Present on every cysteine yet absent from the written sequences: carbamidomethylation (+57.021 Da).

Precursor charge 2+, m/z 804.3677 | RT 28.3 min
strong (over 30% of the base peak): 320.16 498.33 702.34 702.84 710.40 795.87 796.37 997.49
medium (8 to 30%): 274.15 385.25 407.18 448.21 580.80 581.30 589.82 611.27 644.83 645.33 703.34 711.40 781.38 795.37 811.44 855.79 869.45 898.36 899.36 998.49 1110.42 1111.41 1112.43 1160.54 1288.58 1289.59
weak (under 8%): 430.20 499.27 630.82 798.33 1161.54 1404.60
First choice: LDRIPDTGEYQDW (99%)
Modified residues: none
Theoretical neutral mass: 1606.7264 Da
Error: -3.4 ppm
Matched intensity: 65%
Cleavages seen: 8 of 12
Source protein: Interphotoreceptor matrix proteoglycan 1 (IMPG1, Q17R60)
Taxon: Homo sapiens
Precursor neutral mass: 1606.721 Da
Fragment matches: 320.16 (y2); 385.25 (b3); 430.20 (y3-H2O); 448.21 (y3); 498.33 (b4); 499.27 (b4 isotope); 580.80 (b10++); 611.27 (y4); 644.83 (b11++); 702.34 (b12++); 710.40 (b6); 711.40 (b6 isotope); 795.37 (prec-H2O++); 811.44 (b7); 898.36 (y7); 997.49 (b9); 998.49 (b9 isotope); 1110.42 (y9); 1111.41 (y9 isotope); 1160.54 (b10); 1161.54 (b10 isotope); 1288.58 (b11); 1289.59 (b11 isotope)

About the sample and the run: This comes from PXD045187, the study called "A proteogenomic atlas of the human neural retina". Species sampled: Homo sapiens. Retina homogenised, reduced/alkylated, in-solution digestion with trypsin, chymotrypsin or LysC+AspN; Evosep One C18 (30 samples/day), timsTOF Pro 2, positive mode dda-PASEF. Experimental condition: material: neural retina; clinical group: healthy (no visual impairment). Proteins were digested with chymotrypsin. These spectra were measured on timsTOF Pro 2. Fragments were measured at unit resolution, so match them within 0.5 m/z.